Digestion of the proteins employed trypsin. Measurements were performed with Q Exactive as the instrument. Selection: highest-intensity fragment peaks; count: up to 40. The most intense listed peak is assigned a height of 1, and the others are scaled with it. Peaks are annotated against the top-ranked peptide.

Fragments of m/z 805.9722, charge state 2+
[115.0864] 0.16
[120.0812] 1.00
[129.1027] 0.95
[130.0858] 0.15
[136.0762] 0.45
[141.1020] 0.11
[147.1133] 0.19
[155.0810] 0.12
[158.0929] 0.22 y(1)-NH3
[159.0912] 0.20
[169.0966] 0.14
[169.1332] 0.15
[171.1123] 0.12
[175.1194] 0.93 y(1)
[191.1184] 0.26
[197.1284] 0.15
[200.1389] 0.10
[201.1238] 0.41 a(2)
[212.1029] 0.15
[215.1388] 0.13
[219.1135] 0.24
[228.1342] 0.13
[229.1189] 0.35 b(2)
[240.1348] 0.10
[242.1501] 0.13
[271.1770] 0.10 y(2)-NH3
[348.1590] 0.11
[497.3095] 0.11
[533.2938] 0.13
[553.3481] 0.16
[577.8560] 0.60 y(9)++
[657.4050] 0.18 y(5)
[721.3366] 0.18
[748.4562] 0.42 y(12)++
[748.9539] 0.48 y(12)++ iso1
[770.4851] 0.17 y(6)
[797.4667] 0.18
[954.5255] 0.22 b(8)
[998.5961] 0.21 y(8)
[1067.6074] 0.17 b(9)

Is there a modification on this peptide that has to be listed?
No, there is none to report.

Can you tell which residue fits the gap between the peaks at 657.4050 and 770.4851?
The step is 113.0801; leucine or isoleucine (L/I) has residue mass 113.0841 and matches it.

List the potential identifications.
{"DLLDREVILQQLR": "good, 90%"}

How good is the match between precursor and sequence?
The deviation from the calculated m/z of 805.9649 is +9.1 ppm.